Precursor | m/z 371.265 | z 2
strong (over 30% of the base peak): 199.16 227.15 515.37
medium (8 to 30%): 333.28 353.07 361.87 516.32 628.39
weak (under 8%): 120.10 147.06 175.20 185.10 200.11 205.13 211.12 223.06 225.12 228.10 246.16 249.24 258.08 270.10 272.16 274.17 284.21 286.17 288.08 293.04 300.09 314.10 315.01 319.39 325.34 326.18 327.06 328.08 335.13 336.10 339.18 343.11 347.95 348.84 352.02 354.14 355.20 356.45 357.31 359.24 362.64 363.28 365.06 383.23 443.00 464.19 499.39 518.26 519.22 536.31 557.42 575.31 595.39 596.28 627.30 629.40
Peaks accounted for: 199.16 is a2, 227.15 is b2, 284.21 is b3, 359.24 is y3, 515.37 is y5, 516.32 is y5 iso1, 595.39 is b6, 628.39 is y6, 629.40 is y6 iso1
Candidate: LLGVLVK (99%)
Modifications: none; Explained intensity: 59%; Precursor neutral mass: 740.515 Da; Peptide ends: one end was not made by the enzyme; Order not shown by the fragments: L5-V6

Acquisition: Sample conditions: run type: standard; material: synthetic tryptic peptide pool. How were the spectra acquired? On Orbitrap Fusion ETD, using CID. Fragment tolerance: 0.5 m/z. Origin: chemical peptide synthesis.